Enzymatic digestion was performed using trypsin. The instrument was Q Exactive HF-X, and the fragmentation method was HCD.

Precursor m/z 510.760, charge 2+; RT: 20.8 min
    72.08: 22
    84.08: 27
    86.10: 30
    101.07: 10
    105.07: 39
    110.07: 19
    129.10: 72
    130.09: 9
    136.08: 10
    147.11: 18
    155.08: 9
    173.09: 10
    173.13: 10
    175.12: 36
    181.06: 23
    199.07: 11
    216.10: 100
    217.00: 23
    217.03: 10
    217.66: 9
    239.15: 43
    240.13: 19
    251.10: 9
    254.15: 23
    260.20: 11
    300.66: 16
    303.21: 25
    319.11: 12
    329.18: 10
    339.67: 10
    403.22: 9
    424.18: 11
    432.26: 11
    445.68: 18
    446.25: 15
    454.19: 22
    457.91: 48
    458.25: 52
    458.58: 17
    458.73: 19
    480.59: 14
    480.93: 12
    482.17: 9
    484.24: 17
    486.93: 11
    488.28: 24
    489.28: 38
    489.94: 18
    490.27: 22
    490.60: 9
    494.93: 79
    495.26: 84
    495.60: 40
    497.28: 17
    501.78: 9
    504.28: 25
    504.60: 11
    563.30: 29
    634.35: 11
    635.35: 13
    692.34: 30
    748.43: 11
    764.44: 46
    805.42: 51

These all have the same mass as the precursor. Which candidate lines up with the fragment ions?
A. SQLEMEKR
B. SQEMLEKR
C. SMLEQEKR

A, that is, SQLEMEKR. Matched b and y ions by option: 9 for A, 6 for B and 3 for C.

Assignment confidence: confident, 99%
Fragment ions:
84.08 → imm. K-NH3
86.10 → imm. L/I
101.07 → imm. Q
175.12 → y1+
199.07 → b2-NH3+
216.10 → b2+
303.21 → y2+
329.18 → b3+
403.22 → y6++
432.26 → y3+
458.25 → y7-H2O++
458.73 → y7-NH3++
563.30 → y4+
692.34 → y5+
805.42 → y6+